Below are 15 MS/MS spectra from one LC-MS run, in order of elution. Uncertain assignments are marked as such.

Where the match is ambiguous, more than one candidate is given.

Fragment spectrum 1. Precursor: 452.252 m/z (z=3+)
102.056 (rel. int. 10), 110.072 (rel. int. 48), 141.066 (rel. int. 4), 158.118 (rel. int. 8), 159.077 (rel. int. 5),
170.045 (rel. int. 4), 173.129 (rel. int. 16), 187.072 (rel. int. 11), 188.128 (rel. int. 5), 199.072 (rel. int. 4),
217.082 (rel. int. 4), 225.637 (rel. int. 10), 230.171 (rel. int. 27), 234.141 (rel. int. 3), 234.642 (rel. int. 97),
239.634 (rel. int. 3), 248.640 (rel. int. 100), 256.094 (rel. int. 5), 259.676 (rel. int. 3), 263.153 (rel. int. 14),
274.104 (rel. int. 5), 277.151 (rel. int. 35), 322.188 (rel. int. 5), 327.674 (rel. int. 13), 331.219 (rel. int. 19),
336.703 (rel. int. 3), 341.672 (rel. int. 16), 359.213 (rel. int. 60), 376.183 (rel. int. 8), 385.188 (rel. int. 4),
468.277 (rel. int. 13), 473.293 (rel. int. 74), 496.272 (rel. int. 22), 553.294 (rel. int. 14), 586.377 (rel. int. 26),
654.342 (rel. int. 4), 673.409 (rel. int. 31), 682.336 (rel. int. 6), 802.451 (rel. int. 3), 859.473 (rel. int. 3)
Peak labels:
473.293	y2 +D[Dehydrated]K[TMT6plex]
586.377	y3 +L
673.409	y4 +S
802.451	y5 +E
859.473	y6 +G
359.213	b1 +[TMT6plex]-E
496.272	b2 +H
248.640	b2++
553.294	b3 +G
277.151	b3++
682.336	b4 +E
341.672	b4++
385.188	b5++ +S
239.634	b2-H2O++
376.183	b5-H2O++
331.219	a1
468.277	a2
654.342	a4
159.077	int(GE-CO)
187.072	int(GE)
199.072	int(ES-H2O)
217.082	int(ES)
256.094	int(GES-H2O)
274.104	int(GES)
102.056	imm. E
110.072	imm. H
230.171	cleaved tag
Best hit: [TMT6plex]-EHGESLD[Dehydrated]K[TMT6plex] - 0.90

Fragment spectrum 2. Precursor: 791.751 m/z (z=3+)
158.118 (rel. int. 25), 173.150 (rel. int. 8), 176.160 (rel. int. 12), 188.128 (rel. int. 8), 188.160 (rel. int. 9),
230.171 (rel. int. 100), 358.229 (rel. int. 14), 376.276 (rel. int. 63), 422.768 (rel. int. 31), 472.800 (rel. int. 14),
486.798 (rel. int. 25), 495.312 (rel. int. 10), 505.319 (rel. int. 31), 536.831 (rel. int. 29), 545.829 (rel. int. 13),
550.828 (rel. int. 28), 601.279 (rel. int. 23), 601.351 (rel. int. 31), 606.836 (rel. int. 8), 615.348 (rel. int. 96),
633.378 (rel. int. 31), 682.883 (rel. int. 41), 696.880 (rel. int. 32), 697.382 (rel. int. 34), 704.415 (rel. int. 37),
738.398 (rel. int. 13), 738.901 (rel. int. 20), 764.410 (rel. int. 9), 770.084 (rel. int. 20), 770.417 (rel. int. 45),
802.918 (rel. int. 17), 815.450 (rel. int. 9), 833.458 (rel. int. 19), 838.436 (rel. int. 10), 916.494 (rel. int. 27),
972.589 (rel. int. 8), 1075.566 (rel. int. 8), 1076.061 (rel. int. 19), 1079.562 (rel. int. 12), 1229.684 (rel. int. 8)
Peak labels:
376.276	y1 +K[TMT6plex]
505.319	y2 +E
633.378	y3 +Q
704.415	y4 +A
833.458	y5 +E
358.229	b1 +[TMT6plex]-Q
422.768	b3++ +K[TMT6plex]E
972.589	b4 +Q
486.798	b4++
550.828	b5++ +Q
1229.684	b6 +E
615.348	b6++
696.880	b7++ +Y
815.450	y5-H2O
916.494	y6-CH4SO
1079.562	y7-CH4SO
606.836	b6-NH3++
770.084	precursor-CH4SO+++
230.171	cleaved tag
697.382	b7++ M+1
770.417	precursor-CH4SO+++ M+1
Best hit: [TMT6plex]-QK[TMT6plex]EQQEYM[Oxidation]EAQEK[TMT6plex] isolated at M+1 - 0.99

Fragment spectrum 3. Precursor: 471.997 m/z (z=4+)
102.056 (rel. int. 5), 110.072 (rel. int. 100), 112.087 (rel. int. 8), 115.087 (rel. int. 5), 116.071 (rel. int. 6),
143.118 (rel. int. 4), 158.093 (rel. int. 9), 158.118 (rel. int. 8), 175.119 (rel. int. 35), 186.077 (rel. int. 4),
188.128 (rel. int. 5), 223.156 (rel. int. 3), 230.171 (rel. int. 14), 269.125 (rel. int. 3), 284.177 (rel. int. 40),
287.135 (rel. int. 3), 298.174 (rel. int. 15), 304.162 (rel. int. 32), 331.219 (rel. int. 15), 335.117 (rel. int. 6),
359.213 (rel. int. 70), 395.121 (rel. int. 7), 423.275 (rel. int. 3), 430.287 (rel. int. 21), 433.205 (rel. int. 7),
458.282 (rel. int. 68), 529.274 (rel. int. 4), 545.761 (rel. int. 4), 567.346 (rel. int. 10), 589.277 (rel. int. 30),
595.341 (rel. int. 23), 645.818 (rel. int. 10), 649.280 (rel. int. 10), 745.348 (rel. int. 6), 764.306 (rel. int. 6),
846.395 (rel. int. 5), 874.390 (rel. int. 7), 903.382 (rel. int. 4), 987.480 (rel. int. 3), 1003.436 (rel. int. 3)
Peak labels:
175.119	y1 +R
304.162	y2 +E
433.205	y3 +E
649.280	y5 +SE
764.306	y6 +D
545.761	y9++ +GIR
589.277	y10++ +S
645.818	y11++ +I
359.213	b1 +[TMT6plex]-Q[Deamidated]
458.282	b2 +V
595.341	b3 +H
298.174	b3++
158.093	y1-NH3
287.135	y2-NH3
903.382	y7-NH3
331.219	a1
430.287	a2
567.346	a3
102.056	imm. E
110.072	imm. H
112.087	imm. R-NH3
230.171	cleaved tag
Best hit: [TMT6plex]-Q[Deamidated]VHISGIRDSEEER - 0.99

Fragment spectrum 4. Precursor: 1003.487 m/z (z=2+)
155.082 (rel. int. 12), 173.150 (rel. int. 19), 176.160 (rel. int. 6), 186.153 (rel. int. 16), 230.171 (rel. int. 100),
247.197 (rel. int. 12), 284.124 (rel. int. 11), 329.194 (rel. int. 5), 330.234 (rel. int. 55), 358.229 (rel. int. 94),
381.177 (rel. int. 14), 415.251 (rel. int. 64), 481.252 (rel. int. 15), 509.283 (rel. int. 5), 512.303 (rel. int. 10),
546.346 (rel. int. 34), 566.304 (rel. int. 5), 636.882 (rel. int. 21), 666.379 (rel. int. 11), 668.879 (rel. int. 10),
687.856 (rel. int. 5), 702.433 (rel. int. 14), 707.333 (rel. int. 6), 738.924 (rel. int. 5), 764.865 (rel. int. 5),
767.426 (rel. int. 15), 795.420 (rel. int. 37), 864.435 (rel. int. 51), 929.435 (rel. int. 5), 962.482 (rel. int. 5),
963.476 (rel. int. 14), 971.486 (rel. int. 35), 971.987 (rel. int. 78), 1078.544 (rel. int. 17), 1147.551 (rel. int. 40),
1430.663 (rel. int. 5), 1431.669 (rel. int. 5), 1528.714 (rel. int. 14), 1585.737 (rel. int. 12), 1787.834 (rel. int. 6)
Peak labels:
329.194	y3 +GPR
358.229	b1 +[TMT6plex]-Q
415.251	b2 +G
512.303	b3 +P
666.379	b5 +PG
795.420	b6 +E
1078.544	b9 +PGE
1431.669	b14-H2O
1528.714	b15-H2O
330.234	a1
767.426	a6
284.124	int(PGE)
381.177	int(PPGE)
230.171	cleaved tag
Best hit: [TMT6plex]-QGPPGEPGEP[Oxidation]GGSGPMGPR - 0.65 or [TMT6plex]-QGPPGEPGEPGGSGPM[Oxidation]GPR - 0.20 or none of these - 0.15
Positional isomers that this scan does not fully resolve.

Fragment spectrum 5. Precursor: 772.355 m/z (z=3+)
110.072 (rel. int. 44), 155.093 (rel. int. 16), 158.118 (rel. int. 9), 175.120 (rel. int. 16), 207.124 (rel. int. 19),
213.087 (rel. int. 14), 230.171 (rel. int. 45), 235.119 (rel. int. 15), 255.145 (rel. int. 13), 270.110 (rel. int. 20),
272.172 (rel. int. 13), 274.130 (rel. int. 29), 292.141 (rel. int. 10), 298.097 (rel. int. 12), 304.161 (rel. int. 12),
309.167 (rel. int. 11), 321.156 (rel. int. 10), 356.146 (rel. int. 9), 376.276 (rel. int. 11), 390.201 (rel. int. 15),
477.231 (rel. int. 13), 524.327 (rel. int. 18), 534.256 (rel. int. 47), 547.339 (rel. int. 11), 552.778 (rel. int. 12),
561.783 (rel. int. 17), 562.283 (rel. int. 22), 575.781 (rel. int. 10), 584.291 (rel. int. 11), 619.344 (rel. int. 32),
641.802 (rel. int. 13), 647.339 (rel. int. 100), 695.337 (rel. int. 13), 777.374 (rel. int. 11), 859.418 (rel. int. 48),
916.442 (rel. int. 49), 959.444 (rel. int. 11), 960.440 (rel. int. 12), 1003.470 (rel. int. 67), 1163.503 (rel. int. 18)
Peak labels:
175.120	y1 +R
272.172	y2 +P
777.374	y7
1003.470	y9 +PE
1163.503	y10 +C[Carbamidomethyl]
390.201	b1 +[TMT6plex]-C[Carbamidomethyl]
477.231	b2 +S
534.256	b3 +G
647.339	b4 +L
859.418	b6 +PD
916.442	b7 +G
575.781	b9++ +PH
255.145	y2-NH3
619.344	a4
207.124	int(PH-CO)
213.087	int(PD)
235.119	int(PH)
270.110	int(PDG)
292.141	int(GPH)
298.097	int(HC[Carbamidomethyl])
356.146	int(PEE)
110.072	imm. H
230.171	cleaved tag
Best hit: [TMT6plex]-C[Carbamidomethyl]SGLPDGPHC[Carbamidomethyl]PEETSSTPR isolated at M+2 - 0.99

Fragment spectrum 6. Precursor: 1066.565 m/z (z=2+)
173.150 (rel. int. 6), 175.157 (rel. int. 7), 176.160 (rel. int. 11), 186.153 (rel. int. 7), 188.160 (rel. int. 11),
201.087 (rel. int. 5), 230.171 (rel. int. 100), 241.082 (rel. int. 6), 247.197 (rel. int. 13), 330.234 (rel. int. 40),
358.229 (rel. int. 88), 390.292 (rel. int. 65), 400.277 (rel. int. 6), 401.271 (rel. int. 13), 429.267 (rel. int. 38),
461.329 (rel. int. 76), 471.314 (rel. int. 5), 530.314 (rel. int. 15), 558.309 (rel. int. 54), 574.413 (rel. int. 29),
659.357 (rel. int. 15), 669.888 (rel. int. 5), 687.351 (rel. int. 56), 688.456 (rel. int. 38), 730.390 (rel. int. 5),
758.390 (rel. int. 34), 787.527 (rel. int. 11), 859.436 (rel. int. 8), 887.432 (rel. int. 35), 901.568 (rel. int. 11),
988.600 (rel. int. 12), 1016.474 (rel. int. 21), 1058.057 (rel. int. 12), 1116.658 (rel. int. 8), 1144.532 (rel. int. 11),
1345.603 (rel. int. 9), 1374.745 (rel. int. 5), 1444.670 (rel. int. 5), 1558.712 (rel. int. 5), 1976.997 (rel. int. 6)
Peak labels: nothing assigned
Best hit: not identified

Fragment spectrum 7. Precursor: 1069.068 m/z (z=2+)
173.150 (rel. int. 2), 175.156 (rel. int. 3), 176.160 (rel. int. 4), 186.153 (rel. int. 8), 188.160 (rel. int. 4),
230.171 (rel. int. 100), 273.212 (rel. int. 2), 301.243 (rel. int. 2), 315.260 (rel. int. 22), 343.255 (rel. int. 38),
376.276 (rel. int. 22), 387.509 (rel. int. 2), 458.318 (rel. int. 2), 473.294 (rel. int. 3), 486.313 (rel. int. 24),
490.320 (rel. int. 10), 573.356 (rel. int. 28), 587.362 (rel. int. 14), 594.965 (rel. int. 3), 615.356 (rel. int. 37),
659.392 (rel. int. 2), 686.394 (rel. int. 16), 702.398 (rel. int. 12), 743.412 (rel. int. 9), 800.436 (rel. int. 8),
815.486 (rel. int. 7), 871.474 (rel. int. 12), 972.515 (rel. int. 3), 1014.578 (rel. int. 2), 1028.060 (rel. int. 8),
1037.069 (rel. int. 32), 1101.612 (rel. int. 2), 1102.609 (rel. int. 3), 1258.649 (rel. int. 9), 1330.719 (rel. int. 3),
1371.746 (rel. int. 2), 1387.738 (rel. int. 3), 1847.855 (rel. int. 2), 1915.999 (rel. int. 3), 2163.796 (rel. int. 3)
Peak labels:
376.276	y1 +K[TMT6plex]
490.320	y2 +N
343.255	b1 +[TMT6plex]-L
486.313	b2 +E[Methyl]
615.356	b3 +E
686.394	b4 +A
743.412	b5 +G
800.436	b6 +G
871.474	b7 +A
972.515	b8 +T
1258.649	b11 +SAQ
1371.746	b12 +I
473.294	y2-NH3
573.356	y3-CH4SO
702.398	y4-CH4SO
815.486	y5-CH4SO
1014.578	y7-CH4SO
1101.612	y8-CH4SO
1330.719	y11-CH4SO
1387.738	y12-CH4SO
315.260	a1
458.318	a2
587.362	a3
1037.069	precursor-CH4SO++
230.171	cleaved tag
1102.609	y8-CH4SO M+1
Best hit: [TMT6plex]-LE[Methyl]EAGGATSAQIEM[Oxidation]NK[TMT6plex] - 0.90

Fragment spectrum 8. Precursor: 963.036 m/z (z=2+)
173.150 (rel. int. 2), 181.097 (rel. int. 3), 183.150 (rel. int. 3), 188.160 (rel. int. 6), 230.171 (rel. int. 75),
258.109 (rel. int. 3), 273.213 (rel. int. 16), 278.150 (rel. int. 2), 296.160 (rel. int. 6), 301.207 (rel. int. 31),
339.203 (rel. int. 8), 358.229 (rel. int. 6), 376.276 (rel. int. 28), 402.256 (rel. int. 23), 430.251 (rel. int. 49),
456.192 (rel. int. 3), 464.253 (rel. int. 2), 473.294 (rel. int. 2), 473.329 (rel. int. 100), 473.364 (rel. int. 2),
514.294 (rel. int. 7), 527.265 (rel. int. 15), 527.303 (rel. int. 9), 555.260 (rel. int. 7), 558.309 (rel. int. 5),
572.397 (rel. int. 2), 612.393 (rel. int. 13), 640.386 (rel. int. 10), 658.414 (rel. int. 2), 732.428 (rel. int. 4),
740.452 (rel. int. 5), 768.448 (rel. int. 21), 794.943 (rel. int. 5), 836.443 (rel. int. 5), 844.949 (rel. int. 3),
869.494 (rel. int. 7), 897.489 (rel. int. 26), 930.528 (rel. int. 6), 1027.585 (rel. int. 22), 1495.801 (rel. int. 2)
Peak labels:
376.276	y1 +K[TMT6plex]
473.329	y2 +P
572.397	y3 +V
732.428	y4 +C[Carbamidomethyl]
930.528	y6 +PT
1027.585	y7 +P
514.294	y7++
301.207	b1 +[TMT6plex]-A
430.251	b2 +E
527.303	b3 +P
640.386	b4 +I
768.448	b5 +Q
897.489	b6 +E
273.213	a1
402.256	a2
612.393	a4
740.452	a5
869.494	a6
258.109	int(QE)
278.150	int(PPT-H2O)
296.160	int(PPT)
339.203	int(PIQ)
456.192	int(PPTC[Carbamidomethyl])
555.260	int(PPTC[Carbamidomethyl]V)
230.171	cleaved tag
Best hit: [TMT6plex]-AEPIQEPPTC[Carbamidomethyl]VPK[TMT6plex] isolated at M+1 - 0.99

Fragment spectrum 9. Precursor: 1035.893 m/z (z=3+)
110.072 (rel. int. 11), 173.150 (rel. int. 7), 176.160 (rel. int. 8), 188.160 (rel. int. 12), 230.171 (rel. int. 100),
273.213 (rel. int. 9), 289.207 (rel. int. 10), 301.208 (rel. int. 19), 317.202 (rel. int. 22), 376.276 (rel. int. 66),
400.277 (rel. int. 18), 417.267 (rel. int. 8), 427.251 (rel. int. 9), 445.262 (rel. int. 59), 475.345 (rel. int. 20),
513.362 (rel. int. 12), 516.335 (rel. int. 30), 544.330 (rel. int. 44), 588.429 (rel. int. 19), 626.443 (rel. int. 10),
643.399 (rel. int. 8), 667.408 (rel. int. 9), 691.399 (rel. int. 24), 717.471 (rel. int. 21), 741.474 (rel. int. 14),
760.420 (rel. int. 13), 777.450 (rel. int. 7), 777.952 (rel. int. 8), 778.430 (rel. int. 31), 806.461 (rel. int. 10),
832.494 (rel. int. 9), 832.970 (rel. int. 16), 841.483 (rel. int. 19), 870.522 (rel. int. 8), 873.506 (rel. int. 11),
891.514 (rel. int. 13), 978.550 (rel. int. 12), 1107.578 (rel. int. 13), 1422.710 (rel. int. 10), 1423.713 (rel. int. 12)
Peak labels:
376.276	y1 +K[TMT6plex]
475.345	y2 +V
588.429	y3 +L
717.471	y4 +E
832.494	y5 +D
667.408	y8++ +GSK[TMT6plex]
777.450	y10++ +GY
841.483	y11++ +Q
317.202	b1 +[TMT6plex]-S
445.262	b2 +Q
544.330	b3 +V
691.399	b4 +F
778.430	b5 +S
891.514	b6 +I
978.550	b7 +S
1422.710	b12
832.970	y11-NH3++
427.251	b2-H2O
760.420	b5-H2O
873.506	b6-H2O
289.207	a1
417.267	a2
516.335	a3
230.171	cleaved tag
777.952	y10++ M+1
1423.713	b12 M+1
Best hit: [TMT6plex]-SQVFSISGGQSDQGYGSK[TMT6plex]DELVK[TMT6plex] isolated at M+2 - 0.99

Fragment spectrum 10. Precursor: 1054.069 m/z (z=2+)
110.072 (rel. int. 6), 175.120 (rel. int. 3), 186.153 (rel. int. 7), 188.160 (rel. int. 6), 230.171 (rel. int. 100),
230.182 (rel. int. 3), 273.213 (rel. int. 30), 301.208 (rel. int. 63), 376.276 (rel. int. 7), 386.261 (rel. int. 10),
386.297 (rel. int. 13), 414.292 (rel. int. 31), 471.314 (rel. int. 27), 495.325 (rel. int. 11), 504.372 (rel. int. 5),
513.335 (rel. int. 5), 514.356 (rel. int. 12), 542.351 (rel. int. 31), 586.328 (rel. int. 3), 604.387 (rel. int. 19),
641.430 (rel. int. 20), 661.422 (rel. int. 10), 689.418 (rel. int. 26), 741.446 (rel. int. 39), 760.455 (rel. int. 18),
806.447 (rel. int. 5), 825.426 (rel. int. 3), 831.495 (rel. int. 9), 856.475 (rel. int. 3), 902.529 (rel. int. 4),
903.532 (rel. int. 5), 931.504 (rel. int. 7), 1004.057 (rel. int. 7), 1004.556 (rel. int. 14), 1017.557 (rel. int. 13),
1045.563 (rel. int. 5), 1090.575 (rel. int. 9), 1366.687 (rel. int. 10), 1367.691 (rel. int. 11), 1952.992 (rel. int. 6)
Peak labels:
376.276	y1 +K[TMT6plex]
604.387	y2 +K[Succinyl]
741.446	y3 +H
856.475	y4 +D
1090.575	y6 +SF
301.208	b1 +[TMT6plex]-A
414.292	b2 +I
471.314	b3 +G
542.351	b4 +A
689.418	b5 +F
760.455	b6 +A
831.495	b7 +A
902.529	b8 +A
1017.557	b9 +D
1366.687	b12 +SFD
273.213	a1
386.297	a2
514.356	a4
661.422	a5
1045.563	precursor-NH3++
110.072	imm. H
230.171	cleaved tag
1367.691	b12 M+1
Best hit: [TMT6plex]-AIGAFAAADSFDHK[Succinyl]K[TMT6plex] - 0.90

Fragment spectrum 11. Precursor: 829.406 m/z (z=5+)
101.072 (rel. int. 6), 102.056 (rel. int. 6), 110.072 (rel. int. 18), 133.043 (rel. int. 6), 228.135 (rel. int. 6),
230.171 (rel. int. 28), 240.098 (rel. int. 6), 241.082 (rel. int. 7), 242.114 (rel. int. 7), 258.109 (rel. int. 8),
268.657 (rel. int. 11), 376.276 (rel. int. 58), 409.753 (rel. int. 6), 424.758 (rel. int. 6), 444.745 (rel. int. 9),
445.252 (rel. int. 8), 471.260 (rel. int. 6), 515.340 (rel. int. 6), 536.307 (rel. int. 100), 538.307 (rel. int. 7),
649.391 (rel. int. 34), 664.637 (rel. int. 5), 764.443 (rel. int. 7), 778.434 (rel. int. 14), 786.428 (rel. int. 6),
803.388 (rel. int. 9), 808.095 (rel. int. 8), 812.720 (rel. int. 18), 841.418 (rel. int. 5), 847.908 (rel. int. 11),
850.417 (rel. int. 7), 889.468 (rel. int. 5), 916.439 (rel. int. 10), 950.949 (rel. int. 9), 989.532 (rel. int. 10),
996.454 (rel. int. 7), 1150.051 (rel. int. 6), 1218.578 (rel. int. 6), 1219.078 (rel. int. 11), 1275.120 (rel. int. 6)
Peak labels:
376.276	y1 +K[TMT6plex]
536.307	y2 +C[Carbamidomethyl]
268.657	y2++
649.391	y3 +L
778.434	y4 +E
847.908	b11++
916.439	b12++ +H
996.454	b13++ +C[Carbamidomethyl]
664.637	b13+++
1150.051	b16++ +PPL
1218.578	b17++ +H
812.720	b17+++
1275.120	b18++ +I
850.417	b18+++
889.468	y5-NH3
444.745	y5-H2O++
228.135	int(VQ)
240.098	int(QE-H2O)
242.114	int(PGS)
258.109	int(QE)
101.072	imm. Q
102.056	imm. E
110.072	imm. H
133.043	imm. C(cam)
230.171	cleaved tag
1219.078	b17++ M+1
Best hit: [TMT6plex]-RESEK[Succinyl]ENYLSEHC[Carbamidomethyl]PPLHIPGSMSEVQELC[Carbamidomethyl]K[TMT6plex] isolated at M+1 - 0.30 or [TMT6plex]-RESEK[Succinyl]ENYLSEHC[Carbamidomethyl]PPLHIPGSMSEVQ[Deamidated]ELC[Carbamidomethyl]K[TMT6plex] - 0.10 or none of these - 0.60
A deamidated peptide is hard to tell from a heavier isotope of the unmodified one.

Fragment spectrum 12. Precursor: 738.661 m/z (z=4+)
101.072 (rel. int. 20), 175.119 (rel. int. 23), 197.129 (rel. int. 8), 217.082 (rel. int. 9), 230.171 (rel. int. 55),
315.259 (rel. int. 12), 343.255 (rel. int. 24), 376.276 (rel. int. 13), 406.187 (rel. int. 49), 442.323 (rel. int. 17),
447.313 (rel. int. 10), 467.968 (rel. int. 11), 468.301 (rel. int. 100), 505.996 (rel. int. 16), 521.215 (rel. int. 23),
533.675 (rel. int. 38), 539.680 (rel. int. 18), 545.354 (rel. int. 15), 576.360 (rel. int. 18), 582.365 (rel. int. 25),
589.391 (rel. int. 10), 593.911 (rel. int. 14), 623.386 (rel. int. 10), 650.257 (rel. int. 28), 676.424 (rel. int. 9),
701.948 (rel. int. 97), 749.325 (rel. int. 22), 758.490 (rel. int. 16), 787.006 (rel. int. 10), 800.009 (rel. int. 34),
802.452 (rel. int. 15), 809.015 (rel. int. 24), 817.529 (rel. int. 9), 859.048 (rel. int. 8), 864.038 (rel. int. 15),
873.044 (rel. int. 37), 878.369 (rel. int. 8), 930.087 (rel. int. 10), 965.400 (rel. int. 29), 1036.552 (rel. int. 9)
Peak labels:
175.119	y1 +R
406.187	y3 +AC[Carbamidomethyl]
521.215	y4 +D
650.257	y5 +E
749.325	y6 +V
878.369	y7 +E
965.400	y8 +S
593.911	b4++
701.948	b6++ +TD
468.301	b6+++
758.490	b7++ +L
505.996	b7+++
809.015	b8++ +T
539.680	b8+++
873.044	b9++ +Q
582.365	b9+++
800.009	b8-H2O++
864.038	b9-H2O++
217.082	int(TD)
101.072	imm. Q
230.171	cleaved tag
Best hit: [TMT6plex]-K[TMT6plex]K[TMT6plex]LETDLTQLQSEVEDAC[Carbamidomethyl]R isolated at M+1 - 0.99

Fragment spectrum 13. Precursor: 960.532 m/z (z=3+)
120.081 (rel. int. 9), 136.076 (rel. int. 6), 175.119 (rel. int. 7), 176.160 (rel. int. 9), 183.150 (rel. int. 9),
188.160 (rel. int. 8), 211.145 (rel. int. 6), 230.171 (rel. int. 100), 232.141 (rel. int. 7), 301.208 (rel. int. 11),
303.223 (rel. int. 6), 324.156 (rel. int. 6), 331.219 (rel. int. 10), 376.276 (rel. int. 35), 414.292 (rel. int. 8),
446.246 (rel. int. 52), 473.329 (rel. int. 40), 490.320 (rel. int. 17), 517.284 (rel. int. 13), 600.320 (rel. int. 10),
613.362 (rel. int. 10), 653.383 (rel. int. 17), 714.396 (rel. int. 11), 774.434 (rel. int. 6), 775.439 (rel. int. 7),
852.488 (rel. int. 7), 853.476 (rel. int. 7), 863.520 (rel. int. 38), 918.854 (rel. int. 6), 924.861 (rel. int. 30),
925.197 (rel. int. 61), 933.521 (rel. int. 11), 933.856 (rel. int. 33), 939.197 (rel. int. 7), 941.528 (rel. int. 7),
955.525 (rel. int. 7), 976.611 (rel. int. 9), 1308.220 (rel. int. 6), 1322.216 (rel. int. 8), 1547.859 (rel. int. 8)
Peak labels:
376.276	y1 +K[TMT6plex]
490.320	y2 +N
653.383	y3 +Y
863.520	y5 +PL
976.611	y6 +L
1547.859	y11
774.434	y11++
852.488	y12++ +R
331.219	b1 +[TMT6plex]-T
446.246	b2 +D
517.284	b3 +A
600.320	b4-CH4SO
303.223	a1
324.156	int(PPE)
120.081	imm. F
136.076	imm. Y
230.171	cleaved tag
Best hit: [TMT6plex]-TDAM[Oxidation]RLLERPPEFTLPLYNK[TMT6plex] isolated at M+1 - 0.90

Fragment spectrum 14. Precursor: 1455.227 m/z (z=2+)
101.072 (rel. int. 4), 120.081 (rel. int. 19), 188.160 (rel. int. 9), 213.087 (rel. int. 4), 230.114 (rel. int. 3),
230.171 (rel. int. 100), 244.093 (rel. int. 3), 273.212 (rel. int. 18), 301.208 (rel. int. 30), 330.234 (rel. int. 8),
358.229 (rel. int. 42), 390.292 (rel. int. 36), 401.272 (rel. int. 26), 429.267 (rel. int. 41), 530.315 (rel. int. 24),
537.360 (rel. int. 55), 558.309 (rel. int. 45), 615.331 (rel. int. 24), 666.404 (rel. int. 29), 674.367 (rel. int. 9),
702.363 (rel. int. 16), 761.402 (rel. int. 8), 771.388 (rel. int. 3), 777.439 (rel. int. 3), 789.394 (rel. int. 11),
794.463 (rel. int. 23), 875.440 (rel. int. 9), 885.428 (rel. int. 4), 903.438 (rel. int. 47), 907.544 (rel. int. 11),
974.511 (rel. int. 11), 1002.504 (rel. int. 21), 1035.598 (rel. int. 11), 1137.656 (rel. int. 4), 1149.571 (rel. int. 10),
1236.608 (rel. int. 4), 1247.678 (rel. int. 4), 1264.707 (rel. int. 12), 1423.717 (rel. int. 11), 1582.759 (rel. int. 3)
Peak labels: nothing assigned
Best hit: unknown

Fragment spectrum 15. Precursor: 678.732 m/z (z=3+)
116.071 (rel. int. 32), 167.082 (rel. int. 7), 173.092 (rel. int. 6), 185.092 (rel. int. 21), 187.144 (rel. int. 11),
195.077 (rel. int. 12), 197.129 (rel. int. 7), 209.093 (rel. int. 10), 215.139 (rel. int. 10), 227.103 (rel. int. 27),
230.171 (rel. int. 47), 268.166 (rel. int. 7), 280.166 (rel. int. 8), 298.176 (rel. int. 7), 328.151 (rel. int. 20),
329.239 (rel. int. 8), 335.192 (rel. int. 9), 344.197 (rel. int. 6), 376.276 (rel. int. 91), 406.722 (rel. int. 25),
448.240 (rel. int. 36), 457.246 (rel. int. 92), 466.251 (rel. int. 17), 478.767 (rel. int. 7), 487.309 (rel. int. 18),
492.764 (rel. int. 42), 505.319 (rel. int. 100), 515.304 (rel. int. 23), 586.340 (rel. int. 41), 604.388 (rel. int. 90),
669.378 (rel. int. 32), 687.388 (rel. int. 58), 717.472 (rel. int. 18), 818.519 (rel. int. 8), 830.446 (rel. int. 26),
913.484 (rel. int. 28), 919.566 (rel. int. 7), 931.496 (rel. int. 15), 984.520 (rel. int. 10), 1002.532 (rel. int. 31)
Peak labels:
376.276	y1 +K[TMT6plex]
505.319	y2 +E
604.388	y3 +V
717.472	y4 +L
818.519	y5 +T
919.566	y6 +T
329.239	b1 +[TMT6plex]-V
515.304	b3 +GE
586.340	b4 +A
687.388	b5 +T
830.446	b6 +E[Methyl]
931.496	b7 +T
1002.532	b8 +A
669.378	b5-H2O
913.484	b7-H2O
984.520	b8-H2O
487.309	a3
173.092	int(AT)
187.144	int(LT-CO)
197.129	int(LT-H2O)
215.139	int(LT)
230.171	cleaved tag
Best hit: [TMT6plex]-VGEATE[Methyl]TALTTLVEK[TMT6plex] - 0.90

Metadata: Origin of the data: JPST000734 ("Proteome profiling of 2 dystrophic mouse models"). The sample comes from Mus musculus. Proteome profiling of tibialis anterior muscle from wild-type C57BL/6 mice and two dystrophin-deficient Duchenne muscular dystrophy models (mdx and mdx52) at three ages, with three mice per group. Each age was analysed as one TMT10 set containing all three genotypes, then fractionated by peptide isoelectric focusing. Digestion protease: trypsin. How were the spectra acquired? On Q Exactive, using HCD.